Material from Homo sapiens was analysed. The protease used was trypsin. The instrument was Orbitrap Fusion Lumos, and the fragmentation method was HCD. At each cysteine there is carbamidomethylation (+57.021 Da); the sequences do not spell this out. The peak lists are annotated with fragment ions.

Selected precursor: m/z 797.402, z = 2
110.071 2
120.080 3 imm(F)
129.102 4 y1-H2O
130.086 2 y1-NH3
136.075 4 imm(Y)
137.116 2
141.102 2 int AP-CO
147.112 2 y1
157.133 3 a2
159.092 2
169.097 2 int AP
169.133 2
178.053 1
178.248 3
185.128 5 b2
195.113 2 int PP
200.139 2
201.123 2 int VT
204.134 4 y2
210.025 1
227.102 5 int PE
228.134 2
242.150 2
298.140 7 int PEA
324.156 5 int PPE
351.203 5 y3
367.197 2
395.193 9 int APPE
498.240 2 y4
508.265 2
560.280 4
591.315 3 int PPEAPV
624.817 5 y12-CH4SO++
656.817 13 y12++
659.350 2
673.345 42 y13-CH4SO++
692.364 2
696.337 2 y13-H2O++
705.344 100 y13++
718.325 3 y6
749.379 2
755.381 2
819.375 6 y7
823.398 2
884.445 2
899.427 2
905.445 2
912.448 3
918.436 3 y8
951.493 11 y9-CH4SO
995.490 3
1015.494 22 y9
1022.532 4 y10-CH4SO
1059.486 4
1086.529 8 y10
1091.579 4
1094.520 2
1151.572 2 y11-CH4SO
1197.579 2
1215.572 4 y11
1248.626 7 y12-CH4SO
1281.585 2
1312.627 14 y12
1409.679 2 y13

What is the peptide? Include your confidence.
IAPPEAPVTGYM[Oxidation]FGK
Certainty: 99%

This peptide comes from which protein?
Poly [ADP-ribose] polymerase 1 (PARP1, P09874), residues 879 to 893.